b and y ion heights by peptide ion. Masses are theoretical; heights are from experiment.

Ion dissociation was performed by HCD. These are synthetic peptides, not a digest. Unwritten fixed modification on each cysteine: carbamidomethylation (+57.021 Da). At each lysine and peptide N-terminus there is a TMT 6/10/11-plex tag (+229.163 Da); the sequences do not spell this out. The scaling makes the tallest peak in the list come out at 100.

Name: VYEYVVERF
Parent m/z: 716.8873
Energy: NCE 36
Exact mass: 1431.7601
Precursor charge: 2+
mass/charge  int  ion
166.086  6  y1
322.187  38  y2
329.239  54  b1
451.230  7  y3
492.302  20  b2
550.298  8  y4
621.345  73  b3
634.348  25  b8²⁺
649.367  8  y5
784.408  100  b4
812.430  37  y6
883.476  85  b5
941.473  16  y7
982.545  30  b6
1104.536  65  y8
1111.587  22  b7

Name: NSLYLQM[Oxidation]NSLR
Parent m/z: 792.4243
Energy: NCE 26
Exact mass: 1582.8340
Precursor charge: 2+
mass/charge  int  ion
175.119  100  y1
344.213  100  b1
544.329  100  b3
707.393  100  b4

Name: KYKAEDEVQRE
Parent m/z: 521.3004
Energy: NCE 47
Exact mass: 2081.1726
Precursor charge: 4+
mass/charge  int  ion
148.060  18  y1
294.218  21  b1²⁺
304.162  14  y2
369.921  12  b3³⁺
375.749  9  b2²⁺
393.600  10  b4³⁺
432.220  11  y3
436.615  12  b5³⁺
474.957  100  b6³⁺
517.971  27  b7³⁺
531.289  54  y4
550.994  3  b8³⁺
554.378  2  b3²⁺
587.428  6  b1
589.897  2  b4²⁺
593.680  4  b9³⁺
654.418  1  b5²⁺
660.331  38  y5
666.852  2  y9²⁺
711.932  18  b6²⁺
750.491  2  b2
775.358  15  y6
776.453  7  b7²⁺
904.401  5  y7
975.438  11  y8

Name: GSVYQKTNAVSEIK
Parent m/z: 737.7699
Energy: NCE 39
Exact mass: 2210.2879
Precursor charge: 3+
mass/charge  int  ion
287.192  22  b1
374.224  48  b2
376.276  100  y1
473.292  42  b3
489.360  46  y2
561.340  21  b6²⁺
611.863  15  b7²⁺
618.402  16  y3
636.355  28  b4
668.885  50  b8²⁺
704.403  32  b9²⁺
705.434  71  y4
724.448  5  y9²⁺
753.938  15  b10²⁺
764.414  20  b5
788.477  5  y10²⁺
797.454  7  b11²⁺
804.503  20  y5
861.975  14  b12²⁺
870.009  6  y11²⁺
875.540  14  y6
918.517  3  b13²⁺
989.583  11  y7
1090.631  10  y8
1336.763  3  b8

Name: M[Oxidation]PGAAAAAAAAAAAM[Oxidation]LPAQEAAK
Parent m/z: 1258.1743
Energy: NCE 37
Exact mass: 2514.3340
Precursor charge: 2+
mass/charge  int  ion
376.276  59  y1
377.206  49  b1
447.313  27  y2
518.350  33  y3
602.317  10  b4
647.393  22  y4
673.354  11  b5
744.391  13  b6
775.451  12  y5
815.428  11  b7
846.488  5  y6
886.465  11  b8
943.541  100  y7
957.503  8  b9
1028.540  9  b10
1056.625  18  y8
1099.577  5  b11
1241.651  6  b13
1274.698  4  y10
1312.688  5  b14
1345.735  5  y11
1416.772  4  y12

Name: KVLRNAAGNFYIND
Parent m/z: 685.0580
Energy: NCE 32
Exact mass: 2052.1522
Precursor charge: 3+
mass/charge  int  ion
134.045  2  y1
248.088  28  y2
361.172  4  y3
478.344  1  b4²⁺
535.366  1  b5²⁺
570.885  2  b6²⁺
587.428  1  b1
606.403  3  b7²⁺
634.914  4  b8²⁺
691.935  90  b9²⁺
765.469  100  b10²⁺
847.001  70  b11²⁺
903.543  9  b12²⁺

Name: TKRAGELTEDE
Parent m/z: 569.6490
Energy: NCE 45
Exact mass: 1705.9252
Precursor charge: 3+
mass/charge  int  ion
148.060  79  y1
263.087  47  y2
331.218  6  b1
344.742  7  b2²⁺
422.792  7  b3²⁺
486.821  9  b5²⁺
551.343  100  b6²⁺
607.885  23  b7²⁺
658.409  19  b8²⁺
722.930  11  b9²⁺
780.443  13  b10²⁺

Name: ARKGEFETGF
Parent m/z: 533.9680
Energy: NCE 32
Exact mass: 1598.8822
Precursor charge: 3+
mass/charge  int  ion
166.086  81  y1
223.108  57  y2
229.158  3  b2²⁺
301.207  3  b1
324.155  11  y3
407.787  4  b3²⁺
436.298  3  b4²⁺
500.819  27  b5²⁺
574.353  12  b6²⁺
600.266  2  y5
638.874  92  b7²⁺
650.348  7  y9²⁺
689.398  54  b8²⁺
717.909  100  b9²⁺

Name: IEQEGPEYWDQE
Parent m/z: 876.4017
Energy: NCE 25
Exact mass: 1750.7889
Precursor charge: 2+
mass/charge  int  ion
148.060  2  y1
276.119  40  y2
343.254  8  b1
391.146  43  y3
472.297  12  b2
577.225  29  y4
600.355  18  b3
729.398  39  b4
740.289  13  y5
786.419  37  b5
883.472  3  b6
966.384  6  y7
1012.515  83  b7
1023.405  6  y8
1152.448  2  y9
1175.578  100  b8
1361.657  36  b9
1476.684  20  b10

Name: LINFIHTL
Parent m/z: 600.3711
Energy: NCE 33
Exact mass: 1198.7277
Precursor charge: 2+
mass/charge  int  ion
132.102  2  y1
233.150  10  y2
343.254  9  b1
370.208  26  y3
456.338  7  b2
484.300  56  b6²⁺
534.824  31  b7²⁺
570.381  28  b3
717.450  77  b4
830.534  100  b5
967.593  4  b6

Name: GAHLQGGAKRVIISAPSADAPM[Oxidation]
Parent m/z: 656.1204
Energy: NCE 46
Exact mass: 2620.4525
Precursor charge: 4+
mass/charge  int  ion
166.053  41  y1
248.147  4  b3²⁺
263.106  100  y2
287.192  5  b1
304.690  2  b4²⁺
334.143  3  y3
358.229  10  b2
368.719  3  b5²⁺
478.961  4  b10³⁺
495.288  17  b3
511.984  2  b11³⁺
549.679  4  b12³⁺
587.373  3  b13³⁺
608.372  5  b4
616.384  8  b14³⁺
639.888  1  b9²⁺
640.063  4  b15³⁺
672.414  1  b16³⁺
701.425  2  b17³⁺
717.938  1  b10²⁺
736.430  3  b5
763.446  3  b19³⁺
767.473  2  b11²⁺
824.015  2  b12²⁺
880.557  2  b13²⁺
924.073  2  b14²⁺
959.591  1  b15²⁺

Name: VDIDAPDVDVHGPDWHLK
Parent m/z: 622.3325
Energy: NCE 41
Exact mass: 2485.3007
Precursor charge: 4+
mass/charge  int  ion
313.713  22  y3²⁺
329.239  8  b1
376.276  55  y1
406.753  11  y4²⁺
406.891  3  y8³⁺
444.266  41  b2
489.360  72  y2
512.792  8  y6²⁺
541.303  17  y7²⁺
557.350  17  b3
609.833  23  y8²⁺
626.419  24  y3
659.367  3  y9²⁺
672.377  100  b4
716.880  2  y10²⁺
743.414  41  b5
766.415  3  y11²⁺
812.498  14  y4
837.912  2  b14²⁺
955.493  22  b7
1024.578  6  y6
1081.599  14  y7
1169.589  16  b9
1268.657  6  b10

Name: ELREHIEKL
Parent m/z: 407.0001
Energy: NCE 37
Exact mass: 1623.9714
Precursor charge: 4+
mass/charge  int  ion
132.102  4  y1
298.838  5  b5³⁺
314.703  13  b3²⁺
359.213  11  b1
379.224  31  b4²⁺
379.547  1  b7³⁺
447.753  100  b5²⁺
472.297  3  b2
489.360  31  y2
504.295  6  b6²⁺
568.817  5  b7²⁺
618.402  18  y3
628.398  2  b3
731.486  1  y4
757.441  4  b4
894.500  2  b5